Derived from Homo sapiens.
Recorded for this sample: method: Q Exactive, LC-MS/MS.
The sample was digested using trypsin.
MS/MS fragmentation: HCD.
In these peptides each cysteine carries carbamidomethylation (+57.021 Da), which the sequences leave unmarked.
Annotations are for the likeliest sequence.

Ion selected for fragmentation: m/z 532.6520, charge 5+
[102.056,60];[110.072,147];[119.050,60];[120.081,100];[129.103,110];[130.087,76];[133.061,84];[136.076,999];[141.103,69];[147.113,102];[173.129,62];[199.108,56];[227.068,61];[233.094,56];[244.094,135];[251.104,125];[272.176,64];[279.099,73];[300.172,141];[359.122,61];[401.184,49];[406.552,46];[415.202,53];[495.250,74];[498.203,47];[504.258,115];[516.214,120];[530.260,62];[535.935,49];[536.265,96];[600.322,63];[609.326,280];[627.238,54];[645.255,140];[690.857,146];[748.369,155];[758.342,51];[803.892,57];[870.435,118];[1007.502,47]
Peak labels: 102.056 -> Imm-E, 110.072 -> Imm-H, 129.103 -> y1-18, 130.087 -> y1-17, 136.076 -> Imm-Y, 147.113 -> y1, 199.108 -> b2, 244.094 -> int(N(deam)Q), 251.104 -> int(YN(deam)-28), 279.099 -> int(YN(deam)), 359.122 -> int(N(deam)QD), 401.184 -> b4, 406.552 -> y10^3+, 495.250 -> y8-18^2+, 498.203 -> b5-18, 504.258 -> y8^2+, 516.214 -> b5, 600.322 -> y10-18^2+, 609.326 -> y10^2+, 645.255 -> b6, 690.857 -> y11^2+, 748.369 -> y12^2+, 758.342 -> b7, 803.892 -> y13-17^2+, 1007.502 -> y8
Best hit: PTMADELYN(deam)QDYPIHSVEDRHK
Certainty: 0.45
Lower-ranked matches: PTMADELYNQ(deam)DYPIHSVEDRHK - 0.35; PTMADELYNQDYPIHSVEDRHK via the M+1 peak - 0.15
Organism: Homo sapiens